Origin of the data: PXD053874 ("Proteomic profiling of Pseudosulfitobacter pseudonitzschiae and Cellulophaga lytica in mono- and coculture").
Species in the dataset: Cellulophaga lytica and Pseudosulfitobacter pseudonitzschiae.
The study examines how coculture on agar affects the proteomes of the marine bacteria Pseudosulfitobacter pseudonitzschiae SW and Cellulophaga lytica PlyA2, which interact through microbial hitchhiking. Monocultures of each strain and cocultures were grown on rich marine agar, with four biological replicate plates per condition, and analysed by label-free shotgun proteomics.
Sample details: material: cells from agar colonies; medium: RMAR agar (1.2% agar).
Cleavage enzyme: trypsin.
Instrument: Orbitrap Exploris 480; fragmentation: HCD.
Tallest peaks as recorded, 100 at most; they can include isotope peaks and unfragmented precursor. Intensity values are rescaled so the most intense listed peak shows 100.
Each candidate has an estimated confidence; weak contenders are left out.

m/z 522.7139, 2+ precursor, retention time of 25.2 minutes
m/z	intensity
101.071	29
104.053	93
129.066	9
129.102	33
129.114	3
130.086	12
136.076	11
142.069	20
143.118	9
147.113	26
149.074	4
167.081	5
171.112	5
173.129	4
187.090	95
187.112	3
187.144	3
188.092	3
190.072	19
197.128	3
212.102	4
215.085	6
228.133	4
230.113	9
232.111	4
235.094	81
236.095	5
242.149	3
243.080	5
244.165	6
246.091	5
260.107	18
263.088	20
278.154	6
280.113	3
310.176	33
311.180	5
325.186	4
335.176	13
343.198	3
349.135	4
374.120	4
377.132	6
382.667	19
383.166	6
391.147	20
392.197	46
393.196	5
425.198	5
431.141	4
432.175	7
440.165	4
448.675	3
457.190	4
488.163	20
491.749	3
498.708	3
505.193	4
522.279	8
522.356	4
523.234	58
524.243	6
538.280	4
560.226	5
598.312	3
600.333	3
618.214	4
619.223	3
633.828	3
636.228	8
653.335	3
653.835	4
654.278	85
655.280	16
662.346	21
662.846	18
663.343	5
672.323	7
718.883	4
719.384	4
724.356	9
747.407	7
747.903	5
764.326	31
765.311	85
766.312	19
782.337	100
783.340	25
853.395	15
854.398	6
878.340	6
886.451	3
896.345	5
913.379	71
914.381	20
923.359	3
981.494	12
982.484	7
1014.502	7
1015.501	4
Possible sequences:
- MMQMMGGMK: 99%
Formula: C40H73N11O11S5; Calculated mass: 1043.4095 Da; Mass error: +3.6 ppm; Backbone bonds with an ion: 7 of 8; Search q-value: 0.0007; Source protein: Signal recognition particle protein (ffh, F0RF31); Residues: 434-442; Organism: Cellulophaga lytica; Precursor neutral mass: 1043.413 Da
Fragment annotation: y_1 at 147.113, y_2 at 278.154, y_3 at 335.176, y_4 at 392.197, y_6 at 654.278, y_7 at 782.337, y_8 at 913.379, y_8++ at 457.190, b_2 at 263.088, b_3 at 391.147, y_1-H2O at 129.102, y_1-NH3 at 130.086, y_7-NH3 at 765.311, y_8-NH3 at 896.345, y_8-NH3++ at 448.675, b_3-NH3 at 374.120, a_2 at 235.094, internal MQ-CO at 232.111, internal MGG at 246.091, internal MQ at 260.107, internal MMGG at 377.132, imm Q at 101.071, imm M at 104.053, a_2 M+1 at 236.095, y_6 M+1 at 655.280, y_7-NH3 M+1 at 766.312, y_7 M+1 at 783.340, y_8 M+1 at 914.381
Apparently also in the isolation window: AGLGATLKEGELDYK [z=3] - b_2 at 129.066, b_3 at 242.149, y_2 at 310.176, y_6 at 724.356, y_7 at 853.395, y_8 at 981.494